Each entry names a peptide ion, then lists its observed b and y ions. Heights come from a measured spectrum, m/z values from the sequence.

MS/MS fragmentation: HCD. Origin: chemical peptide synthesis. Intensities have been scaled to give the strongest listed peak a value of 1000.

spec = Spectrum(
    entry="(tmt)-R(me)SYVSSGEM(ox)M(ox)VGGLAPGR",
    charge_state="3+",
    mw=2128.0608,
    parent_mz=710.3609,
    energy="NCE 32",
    mz=np.array([175.119, 232.140, 244.163, 325.695, 329.193, 363.716, 375.229, 400.230, 400.287, 418.745, 437.234, 462.261, 490.772, 510.752, 513.314, 555.293, 570.336, 627.357, 628.811, 702.328, 726.426, 749.451, 751.863, 780.373, 808.884, 836.483, 865.426, 873.461, 900.945, 923.515, 977.982, 980.536, 1020.497, 1109.579]),
    h=np.array([130, 30, 10, 10, 310, 10, 20, 190, 20, 40, 20, 40, 50, 50, 60, 350, 160, 1000, 460, 330, 310, 30, 140, 60, 60, 40, 50, 70, 50, 30, 50, 40, 20, 90]),
    annotation=["y1+", "y2+", "b2++", "b3++", "y3+", "y8++", "b4++", "y4+", "b1+", "b5++", "y9++", "b6++", "b7++", "y10++", "y5+", "b8++", "y6+", "y7+", "b9++", "b10++", "y8+", "b4+", "b11++", "b12++", "b13++", "b5+", "b14++", "y9+", "b15++", "b6+", "b17++", "b7+", "y10+", "b8+"]
)

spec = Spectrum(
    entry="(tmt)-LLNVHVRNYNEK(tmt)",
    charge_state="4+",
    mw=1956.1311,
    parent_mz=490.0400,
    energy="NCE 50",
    mz=np.array([343.254, 376.276, 403.758, 456.338, 505.318, 526.788, 531.343, 570.381, 576.322, 588.364, 619.361, 669.450, 782.425, 806.509, 896.468]),
    h=np.array([1000, 270, 40, 590, 110, 20, 10, 650, 40, 20, 70, 190, 30, 20, 30]),
    annotation=["b1+", "y1+", "b5++", "b2+", "y2+", "y6++", "b7++", "b3+", "y7++", "b8++", "y3+", "b4+", "y4+", "b5+", "y5+"]
)

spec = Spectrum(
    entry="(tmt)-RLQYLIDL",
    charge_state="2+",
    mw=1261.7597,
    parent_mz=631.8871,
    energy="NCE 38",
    mz=np.array([132.102, 247.129, 360.213, 386.271, 395.742, 452.284, 499.355, 508.826, 566.340, 627.414, 790.477, 903.561, 1016.645, 1131.672]),
    h=np.array([100, 220, 30, 70, 400, 900, 30, 300, 1000, 70, 190, 300, 50, 40]),
    annotation=["y1+", "y2+", "y3+", "b1+", "b4++", "b5++", "b2+", "b6++", "b7++", "b3+", "b4+", "b5+", "b6+", "b7+"]
)

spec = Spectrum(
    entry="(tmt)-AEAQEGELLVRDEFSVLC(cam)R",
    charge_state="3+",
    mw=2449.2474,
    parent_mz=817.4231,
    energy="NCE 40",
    mz=np.array([175.119, 301.207, 335.150, 430.250, 448.234, 501.287, 547.302, 591.290, 629.346, 634.334, 640.824, 697.366, 713.399, 753.909, 758.388, 770.912, 781.403, 815.410, 818.430, 835.433, 846.941, 908.968, 910.445, 911.462, 944.452, 952.484, 975.491, 1002.018, 1011.010, 1025.472, 1057.536, 1058.560, 1075.531, 1138.575, 1170.620, 1269.689]),
    h=np.array([670, 260, 150, 430, 140, 320, 90, 30, 420, 150, 30, 40, 60, 270, 370, 180, 300, 280, 500, 190, 290, 120, 430, 280, 1000, 390, 40, 180, 230, 390, 320, 250, 110, 150, 120, 50]),
    annotation=["y1+", "b1+", "y2+", "b2+", "y3+", "b3+", "y4+", "y9++", "b4+", "y5+", "y10++", "y11++", "b11++", "y12++", "b5+", "b12++", "y6+", "b6+", "y13++", "b13++", "y14++", "b14++", "y7+", "y15++", "b7+", "b15++", "y16++", "b16++", "y17++", "y8+", "b8+", "b17++", "y18++", "b18++", "b9+", "b10+"]
)

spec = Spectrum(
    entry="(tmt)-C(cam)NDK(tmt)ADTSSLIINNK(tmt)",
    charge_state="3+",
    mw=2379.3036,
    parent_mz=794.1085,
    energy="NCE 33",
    mz=np.array([376.276, 390.201, 488.768, 490.319, 524.286, 581.800, 604.362, 619.271, 632.324, 675.840, 717.446, 719.356, 775.898, 830.530, 832.440, 881.527, 888.982, 943.614, 946.003, 1030.646, 1218.725]),
    h=np.array([273, 45, 45, 182, 45, 1000, 500, 273, 91, 182, 500, 455, 727, 182, 500, 182, 136, 45, 45, 45, 136]),
    annotation=["y1+", "b1+", "b4++", "y2+", "b5++", "b6++", "y3+", "b3+", "b7++", "b8++", "y4+", "b9++", "b10++", "y5+", "b11++", "y12++", "b12++", "y6+", "b13++", "y7+", "y9+"]
)

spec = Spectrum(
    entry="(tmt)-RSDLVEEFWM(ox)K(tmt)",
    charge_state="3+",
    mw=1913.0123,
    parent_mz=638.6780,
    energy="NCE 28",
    mz=np.array([193.639, 237.155, 262.159, 294.669, 351.211, 355.199, 376.276, 400.745, 428.733, 465.266, 493.254, 523.311, 529.788, 588.330, 603.322, 696.361, 701.414, 709.390, 769.879, 800.483, 856.459, 929.525, 985.501, 1058.568, 1114.544, 1205.636, 1326.697]),
    h=np.array([20, 20, 30, 540, 110, 320, 400, 140, 110, 390, 20, 510, 810, 30, 1000, 380, 10, 300, 110, 40, 90, 40, 50, 90, 20, 80, 30]),
    annotation=["b1++", "b2++", "y2++", "b3++", "b4++", "y3++", "y1+", "b5++", "y4++", "b6++", "y5++", "y2+", "b7++", "b3+", "b8++", "b9++", "b4+", "y3+", "b10++", "b5+", "y4+", "b6+", "y5+", "b7+", "y6+", "b8+", "y8+"]
)

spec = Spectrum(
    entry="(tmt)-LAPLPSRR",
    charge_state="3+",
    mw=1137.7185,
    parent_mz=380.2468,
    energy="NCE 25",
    mz=np.array([175.119, 258.156, 343.254, 363.224, 398.743, 414.291, 418.252, 482.811, 511.344, 515.305, 624.428, 628.389, 725.442]),
    h=np.array([200, 380, 50, 50, 70, 1000, 60, 110, 40, 490, 200, 20, 10]),
    annotation=["y1+", "y4++", "b1+", "y6++", "y7++", "b2+", "y3+", "b7++", "b3+", "y4+", "b4+", "y5+", "y6+"]
)

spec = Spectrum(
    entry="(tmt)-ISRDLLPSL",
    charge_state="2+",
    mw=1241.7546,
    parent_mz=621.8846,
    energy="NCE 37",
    mz=np.array([132.102, 219.134, 316.187, 343.254, 351.211, 407.753, 429.271, 430.286, 464.295, 512.821, 556.337, 586.387, 701.414, 814.498, 927.582]),
    h=np.array([34, 237, 1000, 119, 983, 407, 51, 34, 661, 305, 288, 34, 119, 136, 339]),
    annotation=["y1+", "y2+", "y3+", "b1+", "b4++", "b5++", "y4+", "b2+", "b6++", "b7++", "b8++", "b3+", "b4+", "b5+", "b6+"]
)

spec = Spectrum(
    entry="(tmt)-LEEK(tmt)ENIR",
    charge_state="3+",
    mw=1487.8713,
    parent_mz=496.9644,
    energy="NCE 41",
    mz=np.array([175.119, 288.203, 343.254, 402.246, 444.777, 472.297, 479.802, 509.298, 531.289, 544.324, 573.819, 601.339, 1017.589]),
    h=np.array([1000, 120, 200, 210, 70, 240, 220, 100, 90, 300, 130, 660, 40]),
    annotation=["y1+", "y2+", "b1+", "y3+", "y5++", "b2+", "b4++", "y6++", "y4+", "b5++", "y7++", "b3+", "y6+"]
)

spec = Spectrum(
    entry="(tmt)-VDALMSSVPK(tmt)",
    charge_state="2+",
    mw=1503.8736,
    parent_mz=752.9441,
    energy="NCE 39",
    mz=np.array([329.239, 376.276, 444.266, 473.328, 515.303, 572.397, 628.387, 659.429, 746.461, 759.427, 846.459, 877.501, 933.491, 990.586, 1032.560, 1061.623, 1176.650]),
    h=np.array([140, 250, 390, 1000, 230, 60, 270, 50, 90, 140, 80, 60, 130, 20, 60, 30, 20]),
    annotation=["b1+", "y1+", "b2+", "y2+", "b3+", "y3+", "b4+", "y4+", "y5+", "b5+", "b6+", "y6+", "b7+", "y7+", "b8+", "y8+", "y9+"]
)